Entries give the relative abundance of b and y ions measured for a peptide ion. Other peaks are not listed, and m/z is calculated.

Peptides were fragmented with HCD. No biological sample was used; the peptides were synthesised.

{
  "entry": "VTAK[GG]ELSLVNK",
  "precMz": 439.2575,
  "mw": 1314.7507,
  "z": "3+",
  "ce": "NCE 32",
  "mass": [261.156, 560.340, 360.224, 201.123, 802.467, 473.308, 673.424, 147.113, 522.806, 643.341, 528.308, 558.325, 514.298, 1044.605, 756.425, 608.848, 237.158, 257.653, 280.674, 322.174, 422.232, 843.457, 956.541],
  "intensity": [1.00, 0.88, 0.63, 0.55, 0.37, 0.36, 0.31, 0.22, 0.18, 0.14, 0.09, 0.09, 0.06, 0.06, 0.05, 0.04, 0.02, 0.02, 0.02, 0.02, 0.02, 0.02, 0.02],
  "label": ["y2", "y5", "y3", "b2", "y7", "y4", "y6", "y1", "y8^2", "b5", "b9^2", "y9^2", "b4", "y8", "b6", "y10^2", "y4^2", "b4^2", "y5^2", "b5^2", "b7^2", "b7", "b8"]
}

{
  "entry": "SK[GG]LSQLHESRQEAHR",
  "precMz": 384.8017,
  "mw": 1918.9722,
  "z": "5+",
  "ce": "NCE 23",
  "mass": [493.247, 530.941, 575.279, 631.821, 506.750, 330.177, 383.855, 398.712, 421.550, 442.228, 464.236, 739.366, 695.850, 165.592, 175.119, 443.261, 519.272, 192.111, 383.215, 513.262, 640.316],
  "intensity": [1.00, 0.86, 0.21, 0.18, 0.11, 0.10, 0.10, 0.08, 0.08, 0.08, 0.08, 0.07, 0.06, 0.04, 0.04, 0.02, 0.02, 0.01, 0.01, 0.01, 0.01],
  "label": ["y12^3", "y13^3", "y9^2", "y10^2", "y8^2", "b2", "y9^3", "y6^2", "y10^3", "y7^2", "y11^3", "y12^2", "y11^2", "b2^2", "y1", "b3", "b8^2", "y3^2", "y3", "b12^3", "y5"]
}

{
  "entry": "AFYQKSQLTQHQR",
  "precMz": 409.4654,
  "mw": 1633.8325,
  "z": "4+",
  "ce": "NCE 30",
  "mass": [563.310, 669.343, 440.236, 568.295, 472.916, 499.262, 782.427, 303.178, 997.517, 219.113, 175.119, 627.339, 220.622, 910.485, 335.175, 391.717, 375.876, 708.871, 521.939, 284.651, 418.562, 455.746, 363.184],
  "intensity": [1.00, 0.64, 0.59, 0.52, 0.49, 0.44, 0.33, 0.31, 0.30, 0.23, 0.22, 0.18, 0.14, 0.13, 0.11, 0.11, 0.07, 0.07, 0.05, 0.02, 0.02, 0.02, 0.01],
  "label": ["y9^2", "y5", "y3", "y4", "y11^3", "y8^2", "y6", "y2", "y8", "b2", "y1", "y10^2", "y3^2", "y7", "y5^2", "y6^2", "y9^3", "y11^2", "y12^3", "y4^2", "y10^3", "y7^2", "b6^2"]
}

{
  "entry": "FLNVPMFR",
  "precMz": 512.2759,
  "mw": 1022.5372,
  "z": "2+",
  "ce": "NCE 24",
  "mass": [550.281, 763.392, 375.203, 261.160, 649.349, 474.271, 876.476, 275.644, 453.228, 175.119, 438.742],
  "intensity": [1.00, 0.94, 0.35, 0.33, 0.14, 0.11, 0.07, 0.02, 0.02, 0.01, 0.01],
  "label": ["y4", "y6", "b3", "b2", "y5", "b4", "y7", "y4^2", "y3", "y1", "y7^2"]
}

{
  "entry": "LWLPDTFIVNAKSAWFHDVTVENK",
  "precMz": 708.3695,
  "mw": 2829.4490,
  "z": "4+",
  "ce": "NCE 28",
  "mass": [806.741, 300.171, 844.436, 922.968, 261.156, 873.451, 979.510, 413.255, 1103.568, 147.113, 689.383, 816.412, 941.469, 702.365, 736.048, 781.404, 1053.044, 1161.082, 390.198, 471.238, 774.390, 780.894, 804.410, 1088.537, 1209.608, 590.314, 653.343],
  "intensity": [1.00, 0.83, 0.33, 0.17, 0.12, 0.12, 0.12, 0.11, 0.08, 0.06, 0.06, 0.06, 0.06, 0.05, 0.05, 0.05, 0.05, 0.05, 0.04, 0.04, 0.04, 0.04, 0.04, 0.04, 0.04, 0.03, 0.02],
  "label": ["y21^3", "b2", "y22^3", "y16^2", "y2", "b7", "y17^2", "b3", "y19^2", "y1", "y6", "y14^2", "y8", "y18^3", "y19^3", "b20^3", "y18^2", "y20^2", "y3", "y8^2", "y20^3", "y13^2", "y7", "y9", "y21^2", "y5", "y17^3"]
}

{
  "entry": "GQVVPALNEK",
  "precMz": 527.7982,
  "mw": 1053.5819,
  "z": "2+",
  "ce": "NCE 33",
  "mass": [671.372, 186.087, 285.156, 770.441, 869.509, 390.198, 336.190, 503.282, 574.320, 384.224, 276.155, 147.113],
  "intensity": [1.00, 0.92, 0.63, 0.25, 0.15, 0.12, 0.11, 0.09, 0.05, 0.04, 0.02, 0.01],
  "label": ["y6", "b2", "b3", "y7", "y8", "y3", "y6^2", "y4", "y5", "b4", "y2", "y1"]
}

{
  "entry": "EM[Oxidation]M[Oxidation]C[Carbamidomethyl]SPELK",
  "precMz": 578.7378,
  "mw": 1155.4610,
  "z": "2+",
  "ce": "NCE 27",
  "mass": [486.292, 573.324, 260.197, 440.699, 733.355, 880.390, 147.113, 514.216, 277.085, 389.239, 897.279, 671.183, 1010.363, 584.151],
  "intensity": [1.00, 0.59, 0.49, 0.47, 0.45, 0.40, 0.38, 0.19, 0.13, 0.07, 0.03, 0.02, 0.02, 0.01],
  "label": ["y4", "y5", "y2", "y7^2", "y6", "y7", "y1", "y8^2", "b2", "y3", "b7", "b5", "b8", "b4"]
}

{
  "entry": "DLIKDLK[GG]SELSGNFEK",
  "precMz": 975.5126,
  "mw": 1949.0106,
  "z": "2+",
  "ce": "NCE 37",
  "mass": [229.118, 1010.479, 147.113, 585.324, 681.320, 594.288, 1365.701, 1480.728, 1252.617, 804.915, 794.404, 276.155, 1608.823, 923.447, 423.224, 698.408, 342.202],
  "intensity": [1.00, 0.67, 0.51, 0.51, 0.51, 0.45, 0.43, 0.43, 0.41, 0.39, 0.38, 0.31, 0.26, 0.22, 0.21, 0.21, 0.20],
  "label": ["b2", "y9", "y1", "b5", "y6", "y5", "y11", "y12", "y10", "y13^2", "y7", "y2", "y13", "y8", "y3", "b6", "b3"]
}

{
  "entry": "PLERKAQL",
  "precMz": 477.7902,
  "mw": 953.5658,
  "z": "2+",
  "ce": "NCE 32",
  "mass": [857.520, 744.436, 412.243, 132.102, 695.420, 429.264, 211.144, 615.394, 624.383, 348.214, 823.478, 260.160],
  "intensity": [1.00, 0.94, 0.30, 0.26, 0.25, 0.23, 0.21, 0.20, 0.20, 0.18, 0.13, 0.10],
  "label": ["y7", "y6", "b7^2", "y1", "b6", "y7^2", "b2", "y5", "b5", "b6^2", "b7", "y2"]
}

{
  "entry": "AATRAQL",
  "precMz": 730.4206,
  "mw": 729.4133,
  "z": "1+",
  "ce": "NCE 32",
  "mass": [400.230, 599.326, 471.267, 244.129, 260.160, 143.081, 331.198, 487.299, 588.346],
  "intensity": [1.00, 0.50, 0.42, 0.21, 0.21, 0.12, 0.12, 0.12, 0.12],
  "label": ["b4", "b6", "b5", "b3", "y2", "b2", "y3", "y4", "y5"]
}

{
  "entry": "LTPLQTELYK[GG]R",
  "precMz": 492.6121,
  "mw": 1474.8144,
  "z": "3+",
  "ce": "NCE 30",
  "mass": [580.320, 693.404, 215.139, 923.495, 175.119, 631.349, 417.257, 1051.553, 822.447, 681.872, 290.664, 1164.637, 347.206, 526.280, 654.382, 582.822],
  "intensity": [1.00, 0.73, 0.71, 0.66, 0.61, 0.58, 0.56, 0.40, 0.25, 0.11, 0.09, 0.09, 0.08, 0.08, 0.08, 0.06],
  "label": ["y3", "y4", "b2", "y6", "y1", "y9^2", "y2", "y7", "y5", "y10^2", "y3^2", "y8", "y4^2", "y7^2", "b6", "y8^2"]
}

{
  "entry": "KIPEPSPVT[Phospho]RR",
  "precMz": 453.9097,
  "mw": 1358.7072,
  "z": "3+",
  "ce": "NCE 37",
  "mass": [175.119, 242.186, 446.724, 708.355, 892.440, 166.114, 331.220, 468.282, 652.366],
  "intensity": [1.00, 0.33, 0.33, 0.27, 0.27, 0.13, 0.13, 0.07, 0.07],
  "label": ["y1", "b2", "y7^2", "y5", "y7", "y2^2", "y2", "b4", "b6"]
}

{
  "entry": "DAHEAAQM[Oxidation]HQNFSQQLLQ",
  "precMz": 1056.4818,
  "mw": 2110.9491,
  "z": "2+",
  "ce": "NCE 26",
  "mass": [870.363, 926.905, 983.447, 806.334, 894.920, 453.173, 524.210, 260.160, 147.076, 595.247, 324.130, 501.303, 698.789, 723.306, 963.450, 1135.458, 1249.501, 1396.570, 742.305, 998.968, 1007.400, 373.245, 629.362, 716.394, 1242.623, 625.254],
  "intensity": [1.00, 0.99, 0.53, 0.18, 0.14, 0.11, 0.11, 0.10, 0.09, 0.09, 0.08, 0.06, 0.06, 0.05, 0.05, 0.04, 0.04, 0.04, 0.03, 0.03, 0.03, 0.02, 0.02, 0.02, 0.02, 0.01],
  "label": ["b15^2", "b16^2", "b17^2", "b14^2", "y15^2", "b4", "b5", "y2", "y1", "b6", "b3", "y4", "b12^2", "b7", "y16^2", "b10", "b11", "b12", "b13^2", "y17^2", "b9", "y3", "y5", "y6", "y10", "b11^2"]
}

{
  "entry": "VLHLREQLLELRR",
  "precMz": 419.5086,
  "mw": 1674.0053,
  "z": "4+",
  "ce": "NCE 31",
  "mass": [488.292, 525.986, 442.605, 222.656, 175.119, 213.160, 404.911, 343.719, 350.219, 400.261, 438.756, 464.290, 495.298, 528.812, 573.347, 663.404],
  "intensity": [1.00, 0.43, 0.28, 0.25, 0.09, 0.03, 0.03, 0.02, 0.02, 0.02, 0.02, 0.02, 0.02, 0.02, 0.01, 0.01],
  "label": ["y11^3", "y12^3", "y10^3", "y3^2", "y1", "b2", "y9^3", "y5^2", "b3", "y6^2", "b7^2", "y7^2", "b8^2", "y8^2", "y4", "y10^2"]
}